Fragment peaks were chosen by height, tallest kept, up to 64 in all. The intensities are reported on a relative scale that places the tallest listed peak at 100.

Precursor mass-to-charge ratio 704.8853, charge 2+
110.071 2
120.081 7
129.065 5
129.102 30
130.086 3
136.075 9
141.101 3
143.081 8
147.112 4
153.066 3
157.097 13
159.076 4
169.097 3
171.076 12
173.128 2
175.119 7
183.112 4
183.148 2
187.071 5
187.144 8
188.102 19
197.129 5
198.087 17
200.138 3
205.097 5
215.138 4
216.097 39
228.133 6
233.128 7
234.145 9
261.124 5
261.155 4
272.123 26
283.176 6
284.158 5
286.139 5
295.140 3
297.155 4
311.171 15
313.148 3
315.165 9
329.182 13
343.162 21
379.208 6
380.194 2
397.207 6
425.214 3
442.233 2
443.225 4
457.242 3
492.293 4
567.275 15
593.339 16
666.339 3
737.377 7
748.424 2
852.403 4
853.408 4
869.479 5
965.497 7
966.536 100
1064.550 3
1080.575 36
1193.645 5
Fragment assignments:
| m/z | ion |
|---|---|
| 175.119 | y1 +R |
| 379.208 | y3 +GF |
| 492.293 | y4 +I |
| 593.339 | y5 +T |
| 869.479 | y7 +YL |
| 966.536 | y8 +P |
| 1080.575 | y9 +N |
| 1193.645 | y10 +L |
| 216.097 | b2 +NT |
| 329.182 | b3 +L |
| 443.225 | b4 +N |
| 198.087 | b2-H2O |
| 311.171 | b3-H2O |
| 425.214 | b4-H2O |
| 188.102 | a2 |
| 187.144 | internal TL-CO |
| 197.129 | internal TL-H2O |
| 200.138 | internal LN-CO |
| 205.097 | internal GF |
| 215.138 | internal TL |
| 228.133 | internal LN |
| 233.128 | internal PY-CO |
| 261.124 | internal PY |
| 120.081 | imm(F) |
| 136.075 | imm(Y) |
Candidates, best first: {"NTLNPYLTIGFR": "50%", "NTLNPYLTLGFR": "50%"}
Mass alone cannot separate the I and L versions.
Measured neutral mass: 1407.756 Da

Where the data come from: Digestion: trypsin. Analysis was carried out on Q Exactive. The peak lists were processed by MaxQuant, which moves fragments of known charge to their 1+ m/z.